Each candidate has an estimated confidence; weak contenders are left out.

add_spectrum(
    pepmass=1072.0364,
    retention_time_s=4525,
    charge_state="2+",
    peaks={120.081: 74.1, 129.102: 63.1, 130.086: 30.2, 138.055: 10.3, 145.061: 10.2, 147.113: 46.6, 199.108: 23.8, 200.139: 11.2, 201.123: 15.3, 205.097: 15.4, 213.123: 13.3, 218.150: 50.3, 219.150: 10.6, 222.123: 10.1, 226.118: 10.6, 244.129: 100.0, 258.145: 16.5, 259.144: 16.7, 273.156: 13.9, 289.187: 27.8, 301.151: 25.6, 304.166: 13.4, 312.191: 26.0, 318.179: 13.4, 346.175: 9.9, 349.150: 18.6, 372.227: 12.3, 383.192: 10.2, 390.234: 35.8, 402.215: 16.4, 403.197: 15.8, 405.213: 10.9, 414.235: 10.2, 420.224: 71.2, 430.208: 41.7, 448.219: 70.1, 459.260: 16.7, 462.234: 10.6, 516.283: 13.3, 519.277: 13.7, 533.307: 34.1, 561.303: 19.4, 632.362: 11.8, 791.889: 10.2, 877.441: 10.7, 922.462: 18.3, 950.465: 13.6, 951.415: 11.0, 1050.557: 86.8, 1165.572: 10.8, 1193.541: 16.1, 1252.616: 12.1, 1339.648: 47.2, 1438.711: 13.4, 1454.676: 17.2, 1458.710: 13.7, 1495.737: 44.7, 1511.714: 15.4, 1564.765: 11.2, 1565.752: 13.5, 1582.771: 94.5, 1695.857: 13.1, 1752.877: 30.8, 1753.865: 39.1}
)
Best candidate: SGVFGISGVSSDFRDIETAAK (confidence 99%)
Backbone bonds with an ion: 16 of 20
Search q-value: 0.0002
Protein match: Acetate kinase (ackA, Q73P66)
Protein positions: 272-292
Residues whose order the peaks leave open: S1-G2, S11-D12, F13-D15
Peaks accounted for:
m/z 120.081: imm(F)
m/z 129.102: y1-H2O
m/z 130.086: y1-NH3
m/z 145.061: b2
m/z 147.113: y1
m/z 200.139: y2-H2O
m/z 201.123: y2-NH3
m/z 205.097: internal FG
m/z 218.150: y2
m/z 226.118: b3-H2O
m/z 244.129: b3
m/z 258.145: internal GIS
m/z 289.187: y3
m/z 304.166: internal GVF
m/z 318.179: internal FGI
m/z 372.227: y4-H2O
m/z 390.234: y4
m/z 405.213: internal FGIS
m/z 420.224: a5
m/z 430.208: b5-H2O
m/z 448.219: b5
m/z 519.277: y5
m/z 533.307: a6
m/z 561.303: b6
m/z 632.362: y6
m/z 791.889: y15 2+
m/z 1050.557: y9
m/z 1252.616: y11
m/z 1339.648: y12
m/z 1438.711: y13
m/z 1495.737: y14
m/z 1511.714: b15
m/z 1564.765: y15-H2O
m/z 1565.752: y15-NH3
m/z 1582.771: y15
m/z 1695.857: y16
m/z 1752.877: y17

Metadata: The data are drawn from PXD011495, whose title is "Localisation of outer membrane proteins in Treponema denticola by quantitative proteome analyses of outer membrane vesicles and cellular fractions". Sample origin: Treponema denticola ATCC 35405. Experimental condition: strain: ATCC 35405. The enzyme used for digestion was trypsin. MS used: Q Exactive.